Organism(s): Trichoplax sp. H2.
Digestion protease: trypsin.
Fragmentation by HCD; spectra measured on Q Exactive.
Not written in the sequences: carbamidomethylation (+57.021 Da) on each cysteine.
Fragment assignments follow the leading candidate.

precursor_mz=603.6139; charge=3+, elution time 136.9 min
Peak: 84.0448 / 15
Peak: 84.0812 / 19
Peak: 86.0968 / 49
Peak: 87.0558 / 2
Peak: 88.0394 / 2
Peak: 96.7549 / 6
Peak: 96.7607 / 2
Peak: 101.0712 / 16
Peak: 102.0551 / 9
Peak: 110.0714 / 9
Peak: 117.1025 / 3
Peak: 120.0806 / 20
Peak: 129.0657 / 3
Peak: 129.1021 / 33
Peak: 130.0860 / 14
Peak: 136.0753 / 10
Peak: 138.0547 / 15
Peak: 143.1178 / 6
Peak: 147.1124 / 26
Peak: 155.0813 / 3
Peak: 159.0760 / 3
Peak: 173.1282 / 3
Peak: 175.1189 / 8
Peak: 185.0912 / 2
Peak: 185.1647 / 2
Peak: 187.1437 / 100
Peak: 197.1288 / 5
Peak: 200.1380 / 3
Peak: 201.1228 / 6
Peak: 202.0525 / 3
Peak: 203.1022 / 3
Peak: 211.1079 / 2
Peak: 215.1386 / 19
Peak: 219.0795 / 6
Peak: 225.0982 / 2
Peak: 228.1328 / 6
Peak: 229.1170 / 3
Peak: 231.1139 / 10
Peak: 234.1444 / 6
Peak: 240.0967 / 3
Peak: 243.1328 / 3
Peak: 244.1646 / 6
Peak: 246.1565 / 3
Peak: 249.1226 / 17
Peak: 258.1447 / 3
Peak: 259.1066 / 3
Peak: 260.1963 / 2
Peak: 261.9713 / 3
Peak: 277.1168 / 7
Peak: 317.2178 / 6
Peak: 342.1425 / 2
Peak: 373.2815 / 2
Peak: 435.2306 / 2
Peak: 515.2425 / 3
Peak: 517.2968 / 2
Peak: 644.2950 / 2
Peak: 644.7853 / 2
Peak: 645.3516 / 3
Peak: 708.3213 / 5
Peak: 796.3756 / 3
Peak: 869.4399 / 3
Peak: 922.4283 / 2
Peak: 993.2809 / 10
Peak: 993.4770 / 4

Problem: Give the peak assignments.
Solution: y(1) (147.1124) | y(2) (260.1963) | y(3) (317.2178) | y(5) (517.2968) | y(6) (645.3516) | y(8) (869.4399) | y(8)^2 (435.2306) | y(9)^2 (515.2425) | b(2) (277.1168) | y(1)-H2O (129.1021) | y(1)-NH3 (130.0860) | y(11)-NH3^2 (644.2950) | y(12)-H2O^2 (708.3213) | b(2)-H2O (259.1066) | a(1) (102.0551) | a(2) (249.1226) | immonium E-H2O (84.0448) | immonium K-NH3 (84.0812) | immonium L/I (86.0968) | immonium Q (101.0712) | immonium H (110.0714) | immonium F (120.0806)

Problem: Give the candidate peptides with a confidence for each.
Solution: EFVEQFCSHQAEGIK
Estimated probability: 0.99

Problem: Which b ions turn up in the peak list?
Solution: b2.